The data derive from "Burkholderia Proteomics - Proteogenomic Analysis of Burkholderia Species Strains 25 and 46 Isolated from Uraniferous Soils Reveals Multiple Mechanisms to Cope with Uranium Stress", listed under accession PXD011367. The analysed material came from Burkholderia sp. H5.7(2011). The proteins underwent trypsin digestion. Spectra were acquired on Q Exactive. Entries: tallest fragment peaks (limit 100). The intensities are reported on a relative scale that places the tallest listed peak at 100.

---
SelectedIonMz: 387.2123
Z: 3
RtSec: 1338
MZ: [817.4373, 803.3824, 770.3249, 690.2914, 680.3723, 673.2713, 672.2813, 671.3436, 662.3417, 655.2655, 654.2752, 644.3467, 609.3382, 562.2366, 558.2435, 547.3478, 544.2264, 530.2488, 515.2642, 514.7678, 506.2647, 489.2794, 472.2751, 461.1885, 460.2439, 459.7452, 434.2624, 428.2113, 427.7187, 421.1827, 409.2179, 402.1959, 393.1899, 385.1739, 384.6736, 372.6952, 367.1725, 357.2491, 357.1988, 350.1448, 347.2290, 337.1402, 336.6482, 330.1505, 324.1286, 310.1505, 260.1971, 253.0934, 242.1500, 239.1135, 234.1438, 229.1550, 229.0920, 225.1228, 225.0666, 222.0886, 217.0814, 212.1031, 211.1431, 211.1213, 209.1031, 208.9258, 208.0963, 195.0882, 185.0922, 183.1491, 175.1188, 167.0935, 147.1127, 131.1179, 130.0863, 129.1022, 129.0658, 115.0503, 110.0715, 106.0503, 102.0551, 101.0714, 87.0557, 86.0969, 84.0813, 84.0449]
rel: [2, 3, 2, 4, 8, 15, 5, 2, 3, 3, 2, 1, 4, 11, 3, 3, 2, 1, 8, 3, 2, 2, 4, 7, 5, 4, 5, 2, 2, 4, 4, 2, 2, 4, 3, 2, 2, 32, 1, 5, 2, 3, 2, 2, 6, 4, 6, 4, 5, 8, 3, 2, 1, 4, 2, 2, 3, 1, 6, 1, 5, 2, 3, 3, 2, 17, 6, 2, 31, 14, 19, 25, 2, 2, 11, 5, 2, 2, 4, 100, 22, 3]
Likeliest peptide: LQTHAHDPIK
Match confidence: near certain
Other contenders: none
Matched intensity: 71%
Fragment annotation:
86.0969 → Imm-L/I
357.2491 → y3
147.1127 → y1
129.1022 → y1-H2O
84.0813 → Imm-K-NH3
130.0863 → y1-NH3
183.1491 → int PI-CO
110.0715 → Imm-H
680.3723 → y6
239.1135 → int TH
515.2642 → y9-NH3²⁺
461.1885 → int HAHD
211.1431 → int PI
260.1971 → y2
324.1286 → int AHD
242.1500 → b2
209.1031 → int HA
350.1448 → int HDP
253.0934 → int HD
421.1827 → int AHDP
225.1228 → b2-NH3
609.3382 → y5
472.2751 → y4
409.2179 → y7²⁺
310.1505 → int THA
459.7452 → y8²⁺
514.7678 → y9-H2O²⁺
84.0449 → Imm-Q-NH3
803.3824 → b7
402.1959 → b7²⁺
817.4373 → y7
393.1899 → b7-H2O²⁺
101.0714 → Imm-Q
367.1725 → int QTH
211.1213 → int TH-CO